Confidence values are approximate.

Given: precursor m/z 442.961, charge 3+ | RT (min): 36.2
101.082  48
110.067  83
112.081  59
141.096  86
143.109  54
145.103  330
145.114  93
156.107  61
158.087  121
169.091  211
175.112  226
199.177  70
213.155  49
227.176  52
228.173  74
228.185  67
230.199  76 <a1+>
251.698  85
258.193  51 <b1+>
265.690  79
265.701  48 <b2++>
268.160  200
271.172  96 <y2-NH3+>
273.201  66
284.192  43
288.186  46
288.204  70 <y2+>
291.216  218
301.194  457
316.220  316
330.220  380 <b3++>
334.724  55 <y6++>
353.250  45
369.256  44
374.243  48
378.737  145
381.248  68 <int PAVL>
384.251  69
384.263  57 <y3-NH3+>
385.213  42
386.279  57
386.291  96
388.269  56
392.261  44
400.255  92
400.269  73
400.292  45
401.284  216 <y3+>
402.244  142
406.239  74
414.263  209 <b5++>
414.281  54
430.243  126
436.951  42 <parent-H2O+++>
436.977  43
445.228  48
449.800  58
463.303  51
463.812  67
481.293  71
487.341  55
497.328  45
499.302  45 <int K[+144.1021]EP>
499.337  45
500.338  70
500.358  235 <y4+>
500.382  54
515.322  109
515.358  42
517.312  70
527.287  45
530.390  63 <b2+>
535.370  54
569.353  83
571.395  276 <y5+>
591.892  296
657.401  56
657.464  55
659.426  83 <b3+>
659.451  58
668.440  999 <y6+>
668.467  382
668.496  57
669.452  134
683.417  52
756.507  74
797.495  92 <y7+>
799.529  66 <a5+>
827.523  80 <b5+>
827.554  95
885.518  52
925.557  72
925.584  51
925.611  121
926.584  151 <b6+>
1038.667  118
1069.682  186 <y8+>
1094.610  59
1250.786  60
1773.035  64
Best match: [+144.1021]-LK[+144.1021]EPAVLLR
Estimated confidence: firm, 99%
Calculated mass: 1325.8638 Da
Bond coverage: 7 of 8
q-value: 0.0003
Precursor neutral mass: 1325.861 Da
Residues the ladder does not order: L8-R9

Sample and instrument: Taxon: Arabidopsis thaliana. Experimental condition: material: root; fraction: SCX fraction 48. The enzyme used for digestion was trypsin. Tandem mass spectra were obtained on TripleTOF 5600.